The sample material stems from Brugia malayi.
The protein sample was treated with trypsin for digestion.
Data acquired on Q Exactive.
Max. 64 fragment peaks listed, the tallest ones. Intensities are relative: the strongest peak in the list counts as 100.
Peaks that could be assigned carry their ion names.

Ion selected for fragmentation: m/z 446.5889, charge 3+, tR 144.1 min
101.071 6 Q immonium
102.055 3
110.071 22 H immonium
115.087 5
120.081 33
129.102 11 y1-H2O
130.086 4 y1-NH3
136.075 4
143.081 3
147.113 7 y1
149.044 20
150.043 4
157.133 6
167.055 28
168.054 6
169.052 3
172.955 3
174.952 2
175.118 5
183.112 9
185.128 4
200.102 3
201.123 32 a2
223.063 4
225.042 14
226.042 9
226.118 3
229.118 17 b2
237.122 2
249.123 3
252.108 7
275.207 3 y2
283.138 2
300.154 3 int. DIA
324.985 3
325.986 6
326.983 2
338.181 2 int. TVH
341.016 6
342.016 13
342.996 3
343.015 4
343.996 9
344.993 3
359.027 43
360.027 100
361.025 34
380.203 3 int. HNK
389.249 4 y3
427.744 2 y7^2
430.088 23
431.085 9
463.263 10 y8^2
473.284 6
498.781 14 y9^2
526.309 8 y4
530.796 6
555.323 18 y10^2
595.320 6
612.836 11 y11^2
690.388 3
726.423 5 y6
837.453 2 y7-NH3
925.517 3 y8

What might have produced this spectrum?
LDIAAQTVHNKK
ID confidence: firm, 99%

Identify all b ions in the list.
b2.

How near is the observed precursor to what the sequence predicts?
Computed m/z 446.5894, giving -1.1 ppm error.

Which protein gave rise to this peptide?
BMA-CCG-1, isoform a (bma-ccg-1, A0A0K0JR01), residues 82 to 93.